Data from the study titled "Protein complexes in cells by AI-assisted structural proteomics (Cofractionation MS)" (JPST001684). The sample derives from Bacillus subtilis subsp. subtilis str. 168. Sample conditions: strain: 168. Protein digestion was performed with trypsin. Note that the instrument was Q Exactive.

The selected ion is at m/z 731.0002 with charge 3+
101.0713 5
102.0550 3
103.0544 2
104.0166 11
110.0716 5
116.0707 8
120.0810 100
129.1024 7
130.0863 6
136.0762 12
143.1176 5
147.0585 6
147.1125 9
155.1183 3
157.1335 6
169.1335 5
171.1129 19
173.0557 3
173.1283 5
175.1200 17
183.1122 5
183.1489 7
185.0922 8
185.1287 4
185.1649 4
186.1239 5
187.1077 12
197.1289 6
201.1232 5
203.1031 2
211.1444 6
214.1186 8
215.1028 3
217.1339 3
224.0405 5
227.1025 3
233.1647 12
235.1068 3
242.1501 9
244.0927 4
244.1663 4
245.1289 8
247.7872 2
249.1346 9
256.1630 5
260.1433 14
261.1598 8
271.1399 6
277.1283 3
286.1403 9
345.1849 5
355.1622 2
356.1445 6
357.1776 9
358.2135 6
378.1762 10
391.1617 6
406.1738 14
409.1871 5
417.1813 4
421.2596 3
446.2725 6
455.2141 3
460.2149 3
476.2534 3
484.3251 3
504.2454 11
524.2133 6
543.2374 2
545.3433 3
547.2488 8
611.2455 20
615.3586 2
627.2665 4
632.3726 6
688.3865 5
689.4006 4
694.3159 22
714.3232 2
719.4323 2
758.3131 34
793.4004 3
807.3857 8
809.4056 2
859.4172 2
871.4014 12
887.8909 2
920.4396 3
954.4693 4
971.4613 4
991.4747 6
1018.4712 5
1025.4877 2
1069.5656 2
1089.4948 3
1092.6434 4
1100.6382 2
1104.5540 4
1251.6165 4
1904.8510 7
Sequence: TTTPEEVGDTAAFLFSDM[+15.9949]SR (confidence 0.90)
PTMs: oxidation on M18
Elemental formula: C93H143N23O36S
Precursor error: +0.0 ppm
Explained intensity: 39%
From protein: Enoyl-[acyl-carrier-protein] reductase [NADH] FabI (fabI, P54616)
Peak identities:
- 175.1200: y1
- 409.1871: y3
- 524.2133: y4
- 611.2455: y5
- 758.3131: y6
- 871.4014: y7
- 1018.4712: y8
- 1089.4948: y9
- 203.1031: b2
- 245.1289: y2-NH3
- 460.2149: y4-CH4SO
- 547.2488: y5-CH4SO
- 694.3159: y6-CH4SO
- 954.4693: y8-CH4SO
- 185.0922: b2-H2O
- 286.1403: b3-H2O
- 356.1445: internal PEE
- 455.2141: internal PEEV
- 627.2665: internal PEEVGD
- 102.0550: immonium E
- 120.0810: immonium F